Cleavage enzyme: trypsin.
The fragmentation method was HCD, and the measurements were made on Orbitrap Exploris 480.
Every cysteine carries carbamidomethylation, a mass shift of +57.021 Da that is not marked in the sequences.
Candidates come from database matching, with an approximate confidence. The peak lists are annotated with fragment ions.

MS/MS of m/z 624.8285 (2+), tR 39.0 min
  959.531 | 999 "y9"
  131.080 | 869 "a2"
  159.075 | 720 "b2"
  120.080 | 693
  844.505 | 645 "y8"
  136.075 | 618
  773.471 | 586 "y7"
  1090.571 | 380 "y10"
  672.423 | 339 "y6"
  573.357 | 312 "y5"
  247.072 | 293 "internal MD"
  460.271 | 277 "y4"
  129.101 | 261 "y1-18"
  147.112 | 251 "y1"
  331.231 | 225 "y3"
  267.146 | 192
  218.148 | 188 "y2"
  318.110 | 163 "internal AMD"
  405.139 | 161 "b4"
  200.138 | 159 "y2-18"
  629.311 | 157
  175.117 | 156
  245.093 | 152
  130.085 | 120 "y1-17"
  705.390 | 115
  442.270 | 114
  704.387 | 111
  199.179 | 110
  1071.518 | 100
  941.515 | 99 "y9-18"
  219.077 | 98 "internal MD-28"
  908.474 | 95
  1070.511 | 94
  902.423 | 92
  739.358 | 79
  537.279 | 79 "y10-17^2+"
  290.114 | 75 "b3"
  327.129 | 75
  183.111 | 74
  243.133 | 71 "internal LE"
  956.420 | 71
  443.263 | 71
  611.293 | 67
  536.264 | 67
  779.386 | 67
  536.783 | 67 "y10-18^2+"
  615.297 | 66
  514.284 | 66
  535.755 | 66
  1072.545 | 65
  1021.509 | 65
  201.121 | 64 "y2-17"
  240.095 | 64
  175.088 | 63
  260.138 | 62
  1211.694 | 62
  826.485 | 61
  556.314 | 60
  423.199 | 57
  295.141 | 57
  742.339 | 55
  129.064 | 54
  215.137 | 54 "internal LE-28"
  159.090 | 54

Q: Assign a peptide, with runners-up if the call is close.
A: SAMDATVLEIAK
Estimated confidence: near certain
Close rivals: none in contention